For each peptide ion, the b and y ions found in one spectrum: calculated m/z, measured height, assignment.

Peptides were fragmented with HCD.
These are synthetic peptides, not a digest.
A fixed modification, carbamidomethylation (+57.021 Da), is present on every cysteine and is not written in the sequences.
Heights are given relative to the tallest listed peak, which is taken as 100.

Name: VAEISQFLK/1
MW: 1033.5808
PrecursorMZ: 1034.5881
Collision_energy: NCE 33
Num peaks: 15
147.113 18 y1
171.113 34 b2
260.197 21 y2
300.155 100 b3
407.265 59 y3
413.239 37 b4
500.271 19 b5
535.324 32 y4
622.356 86 y5
628.330 40 b6
735.440 30 y6
775.398 48 b7
864.483 19 y7
888.483 7 b8
935.520 7 y8

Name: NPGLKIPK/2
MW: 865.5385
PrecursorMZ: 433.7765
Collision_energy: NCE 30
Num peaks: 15
147.113 10 y1
212.103 8 b2
244.166 42 y2
269.124 4 b3
328.229 6 y6^2
357.250 8 y3
376.755 100 y7^2
382.208 3 b4
485.345 5 y4
510.303 1 b5
598.429 7 y5
623.388 8 b6
655.450 21 y6
720.440 1 b7
752.503 20 y7

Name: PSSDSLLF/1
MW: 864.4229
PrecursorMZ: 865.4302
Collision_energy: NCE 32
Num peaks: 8
166.086 1 y1
185.092 20 b2
272.124 13 b3
279.170 8 y2
387.151 100 b4
474.183 49 b5
587.267 53 b6
700.351 21 b7

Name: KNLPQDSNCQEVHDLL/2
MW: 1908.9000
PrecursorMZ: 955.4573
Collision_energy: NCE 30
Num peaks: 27
243.145 12 b2
356.229 58 b3
453.282 1 b4
497.272 50 y4
581.341 6 b5
593.269 1 b10^2
596.340 12 y5
657.791 8 b11^2
696.367 24 b6
725.383 4 y6
775.854 24 b13^2
777.846 21 y13^2
783.400 4 b7
833.368 100 b14^2
834.388 10 y14^2
853.441 3 y7
889.910 40 b15^2
897.442 5 b8
1013.472 4 y8
1057.473 2 b9
1127.515 4 y9
1185.532 5 b10
1214.547 13 y10
1314.574 8 b11
1329.574 5 y11
1413.643 13 b12
1554.685 8 y13

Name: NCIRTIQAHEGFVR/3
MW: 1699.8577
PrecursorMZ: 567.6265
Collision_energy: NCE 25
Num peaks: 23
175.119 21 y1
275.081 21 b2
372.693 56 y6^2
408.212 40 y7^2
421.256 6 y3
443.732 38 b7^2
472.241 6 y8^2
478.277 81 y4
547.780 52 b9^2
607.320 100 y5
612.301 62 b10^2
640.812 10 b11^2
645.314 6 b5
657.357 19 y11^2
713.899 54 y12^2
744.379 46 y6
758.398 23 b6
763.880 10 b13^2
793.915 10 y13^2
815.416 33 y7
886.456 19 b7
943.474 21 y8
957.493 62 b8

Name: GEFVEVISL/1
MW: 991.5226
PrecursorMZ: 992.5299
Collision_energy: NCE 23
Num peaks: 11
219.134 1 y2
332.218 2 y3
334.140 6 b3
431.286 3 y4
433.208 10 b4
560.329 6 y5
562.251 28 b5
659.397 1 y6
661.319 100 b6
774.403 90 b7
861.435 30 b8

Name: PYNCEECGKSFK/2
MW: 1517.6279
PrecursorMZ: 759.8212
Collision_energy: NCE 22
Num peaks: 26
147.113 12 y1
261.123 29 b2
294.181 16 y2
375.166 26 b3
381.213 38 y3
509.308 4 y4
535.197 9 b4
566.330 11 y5
569.718 2 b9^2
613.234 7 b10^2
629.763 100 y10^2
664.240 16 b5
686.768 20 b11^2
711.295 62 y11^2
726.360 22 y6
793.282 17 b6
855.403 18 y7
953.313 6 b7
984.445 14 y8
1010.334 2 b8
1138.429 25 b9
1144.476 22 y9
1225.461 8 b10
1258.519 43 y10
1372.530 9 b11
1421.582 6 y11

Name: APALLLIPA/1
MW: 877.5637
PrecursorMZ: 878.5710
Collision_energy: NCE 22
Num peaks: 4
353.218 2 b4
466.302 6 b5
579.386 38 b6
692.471 100 b7

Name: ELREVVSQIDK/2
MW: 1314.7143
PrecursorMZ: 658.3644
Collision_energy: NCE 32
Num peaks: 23
147.113 63 y1
243.134 2 b2
262.140 100 y2
314.177 2 b5^2
363.711 6 b6^2
375.224 28 y3
399.235 7 b3
407.227 5 b7^2
471.256 4 b8^2
503.282 5 y4
528.278 6 b4
537.301 3 y9^2
590.314 20 y5
593.843 42 y10^2
627.346 22 b5
689.383 9 y6
726.414 44 b6
788.451 4 y7
813.446 26 b7
917.494 5 y8
941.505 73 b8
1054.589 24 b9
1169.616 39 b10

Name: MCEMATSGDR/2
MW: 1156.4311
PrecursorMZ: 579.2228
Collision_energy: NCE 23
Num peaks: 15
175.119 4 y1
292.078 62 b2
347.167 7 y3
421.121 41 b3
434.199 16 y4
513.703 42 y9^2
535.247 37 y5
552.161 15 b4
606.284 48 y6
623.199 11 b5
724.246 3 b6
737.325 46 y7
866.367 100 y8
983.327 1 b9
1026.398 21 y9